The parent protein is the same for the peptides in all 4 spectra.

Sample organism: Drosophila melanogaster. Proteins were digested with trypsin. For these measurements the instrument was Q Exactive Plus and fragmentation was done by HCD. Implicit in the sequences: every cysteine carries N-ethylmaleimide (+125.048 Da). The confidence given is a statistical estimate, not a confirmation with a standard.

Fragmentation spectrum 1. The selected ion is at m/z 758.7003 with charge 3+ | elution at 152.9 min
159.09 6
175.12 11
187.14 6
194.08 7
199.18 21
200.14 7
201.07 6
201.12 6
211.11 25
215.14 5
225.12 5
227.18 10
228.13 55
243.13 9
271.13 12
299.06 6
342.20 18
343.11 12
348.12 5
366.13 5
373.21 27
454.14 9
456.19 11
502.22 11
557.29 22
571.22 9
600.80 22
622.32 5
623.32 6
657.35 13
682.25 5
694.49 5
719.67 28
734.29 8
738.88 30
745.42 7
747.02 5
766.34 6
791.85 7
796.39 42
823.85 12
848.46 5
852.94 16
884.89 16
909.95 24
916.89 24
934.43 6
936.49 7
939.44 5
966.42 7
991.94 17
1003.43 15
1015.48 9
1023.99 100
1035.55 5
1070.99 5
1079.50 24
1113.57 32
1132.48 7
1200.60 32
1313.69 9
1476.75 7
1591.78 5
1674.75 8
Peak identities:
373.21	y3
1113.57	y9
557.29	y9^2
1200.60	y10
600.80	y10^2
1313.69	y11
657.35	y11^2
1476.75	y12
738.88	y12^2
1591.78	y13
796.39	y13^2
852.94	y14^2
909.95	y15^2
1023.99	y16^2
228.13	b2
456.19	b3
1015.48	y16-NH3^2
1079.50	y17-NH3^2
211.11	b2-NH3
200.14	a2
201.12	int(IS)
343.11	int(CN)
571.22	int(CNLD)
What it could be:
* VQCNLDYISPPRENFPEK	0.99

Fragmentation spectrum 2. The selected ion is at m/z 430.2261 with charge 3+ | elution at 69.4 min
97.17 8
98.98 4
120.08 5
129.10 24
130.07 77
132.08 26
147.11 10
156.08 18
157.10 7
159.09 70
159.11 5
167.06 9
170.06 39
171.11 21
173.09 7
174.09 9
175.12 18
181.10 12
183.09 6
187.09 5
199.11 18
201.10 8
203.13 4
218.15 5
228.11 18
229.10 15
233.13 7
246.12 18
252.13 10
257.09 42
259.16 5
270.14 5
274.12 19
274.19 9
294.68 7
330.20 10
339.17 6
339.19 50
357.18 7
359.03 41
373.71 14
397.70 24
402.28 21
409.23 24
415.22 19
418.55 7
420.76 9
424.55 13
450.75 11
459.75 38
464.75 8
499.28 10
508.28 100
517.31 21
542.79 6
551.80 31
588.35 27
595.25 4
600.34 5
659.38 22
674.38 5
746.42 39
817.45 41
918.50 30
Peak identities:
175.12	y1
274.19	y2
402.28	y3
517.31	y4
259.16	y4^2
588.35	y5
294.68	y5^2
659.38	y6
330.20	y6^2
746.42	y7
373.71	y7^2
817.45	y8
409.23	y8^2
918.50	y9
459.75	y9^2
508.28	y10^2
339.19	y10^3
551.80	y11^2
274.12	b2
450.75	y9-H2O^2
499.28	y10-H2O^2
542.79	y11-H2O^2
246.12	a2
424.55	prec-NH3^3
171.11	int(PT-CO)
173.09	int(TA)
181.10	int(PT-H2O)
199.11	int(PT)
252.13	int(PTA-H2O)
270.14	int(PTA)
357.18	int(SPTA)
159.09	immonium W
What it could be:
* WSPTASAADKVR	0.99

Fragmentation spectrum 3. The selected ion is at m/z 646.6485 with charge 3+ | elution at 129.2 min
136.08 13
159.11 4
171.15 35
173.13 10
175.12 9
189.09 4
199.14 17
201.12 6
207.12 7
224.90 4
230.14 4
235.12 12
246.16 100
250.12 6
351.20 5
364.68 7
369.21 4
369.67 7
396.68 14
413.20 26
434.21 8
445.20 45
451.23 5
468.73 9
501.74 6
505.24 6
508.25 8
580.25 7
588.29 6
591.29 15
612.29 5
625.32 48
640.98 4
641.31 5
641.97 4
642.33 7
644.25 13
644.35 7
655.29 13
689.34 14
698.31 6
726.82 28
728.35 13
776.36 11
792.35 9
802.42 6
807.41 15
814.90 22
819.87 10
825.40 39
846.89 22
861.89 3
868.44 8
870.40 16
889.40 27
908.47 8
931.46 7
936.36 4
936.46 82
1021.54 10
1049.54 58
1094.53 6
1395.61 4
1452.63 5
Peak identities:
175.12	y1
246.16	y2
508.25	y4
655.29	y5
792.35	y6
396.68	y6^2
889.40	y7
445.20	y7^2
501.74	y8^2
434.21	b3
644.35	b5
807.41	b6
936.46	b7
468.73	b7^2
1049.54	b8
642.33	b10^2
846.89	b13^2
591.29	y5-CH4SO
728.35	y6-CH4SO
364.68	y6-CH4SO^2
825.40	y7-CH4SO
413.20	y7-CH4SO^2
250.12	a2
908.47	a7
1021.54	a8
625.32	prec-CH4SO^3
640.98	prec-NH3^3
207.12	int(PH-CO)
235.12	int(PH)
644.25	int(PHM(ox)FD)
136.08	immonium Y
641.31	prec-NH3^3 isotope
What it could be:
* NYRPLYEIPHM(ox)FDAR	0.99

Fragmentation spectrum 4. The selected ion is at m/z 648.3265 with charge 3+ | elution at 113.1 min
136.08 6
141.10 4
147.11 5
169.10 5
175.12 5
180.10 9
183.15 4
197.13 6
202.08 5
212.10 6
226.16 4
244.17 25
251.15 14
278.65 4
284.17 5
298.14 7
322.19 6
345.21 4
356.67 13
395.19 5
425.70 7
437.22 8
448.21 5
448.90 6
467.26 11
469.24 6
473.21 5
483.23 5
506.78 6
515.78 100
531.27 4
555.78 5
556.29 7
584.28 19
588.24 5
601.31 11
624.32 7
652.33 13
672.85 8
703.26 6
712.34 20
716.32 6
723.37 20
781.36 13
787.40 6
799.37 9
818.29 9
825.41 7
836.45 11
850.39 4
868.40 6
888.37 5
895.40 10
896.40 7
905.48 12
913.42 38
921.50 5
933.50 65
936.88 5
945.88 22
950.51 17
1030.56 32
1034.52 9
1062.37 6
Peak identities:
147.11	y1
244.17	y2
345.21	y3
652.33	y6
723.37	y7
836.45	y8
933.50	y9
467.26	y9^2
1030.56	y10
515.78	y10^2
251.15	b2
322.19	b3
437.22	b4
584.28	b5
712.34	b6
356.67	b6^2
799.37	b7
913.42	b8
226.16	y2-H2O
506.78	y10-H2O^2
781.36	b7-H2O
895.40	b8-H2O
896.40	b8-NH3
448.21	b8-H2O^2
556.29	a5
202.08	int(SN)
212.10	int(NP)
136.08	immonium Y
What it could be:
* LHADFQSNPPIAGSYTPK	0.99

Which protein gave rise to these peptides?
Staphylococcal nuclease domain-containing protein 1 (Tudor-SN, Q9W0S7).

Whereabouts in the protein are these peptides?
WSPTASAADKVR (165-176), NYRPLYEIPHMFDAR (404-418), VQCNLDYISPPRENFPEK (430-447), LHADFQSNPPIAGSYTPK (734-751).

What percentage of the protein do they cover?
Covered: 63 of 926 residues = 7%.